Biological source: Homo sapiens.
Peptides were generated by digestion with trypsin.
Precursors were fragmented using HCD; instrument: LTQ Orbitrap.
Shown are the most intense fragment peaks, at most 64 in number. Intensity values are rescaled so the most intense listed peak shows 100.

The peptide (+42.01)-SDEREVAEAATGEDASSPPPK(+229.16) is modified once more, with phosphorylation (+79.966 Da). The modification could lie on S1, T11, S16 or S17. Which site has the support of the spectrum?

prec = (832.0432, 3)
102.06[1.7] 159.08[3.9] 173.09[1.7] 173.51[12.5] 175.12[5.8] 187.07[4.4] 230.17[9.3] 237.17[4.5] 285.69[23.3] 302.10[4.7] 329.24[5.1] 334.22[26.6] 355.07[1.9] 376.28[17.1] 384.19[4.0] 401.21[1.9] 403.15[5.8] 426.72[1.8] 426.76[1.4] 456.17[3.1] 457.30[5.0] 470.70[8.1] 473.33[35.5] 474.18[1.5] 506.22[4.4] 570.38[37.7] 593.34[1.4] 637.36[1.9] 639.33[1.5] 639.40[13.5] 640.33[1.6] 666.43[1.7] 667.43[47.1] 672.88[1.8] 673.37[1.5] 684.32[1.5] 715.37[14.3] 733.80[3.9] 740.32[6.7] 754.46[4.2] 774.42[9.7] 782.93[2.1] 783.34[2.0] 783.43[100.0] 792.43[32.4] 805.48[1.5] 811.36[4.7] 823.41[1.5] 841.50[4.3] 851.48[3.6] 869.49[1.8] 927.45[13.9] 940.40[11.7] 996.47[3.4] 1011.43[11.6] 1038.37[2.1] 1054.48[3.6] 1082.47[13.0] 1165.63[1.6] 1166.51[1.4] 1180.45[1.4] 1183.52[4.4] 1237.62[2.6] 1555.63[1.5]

The ion evidence from b8 at 1038.37 and b10 at 1180.45 matches a modified S1 and not a modification on T11. S1 fits y6 at 841.50, b8 at 1038.37 and b10 at 1180.45; the alternative, S16, fails to. With the modification on S1 there is a fit to y5 at 754.46, y6 at 841.50 and b8 at 1038.37; with it on S17 there is not. The modification is located at S1, i.e. (+42.01)-S(+79.97)DEREVAEAATGEDASSPPPK(+229.16).

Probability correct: 99%
What each peak is: E immonium 102.06, int. TG 159.08, int. AT 173.09, int. GE 187.07, tag ion 230.17, y2++ 237.17, y3++ 285.69, int. GED 302.10, y4++ 334.22, y1 376.28, int. TGED 403.15, b8-H3PO4++ 470.70, y2 473.33, b9-H3PO4++ 506.22, y3 570.38, y4 667.43, b6-H3PO4 740.32, y5 754.46, b7-H3PO4 811.36, y6 841.50, b8-H3PO4 940.40, b9-H3PO4 1011.43, b8 1038.37, b10-H3PO4 1082.47, b10 1180.45, b11-H3PO4 1183.52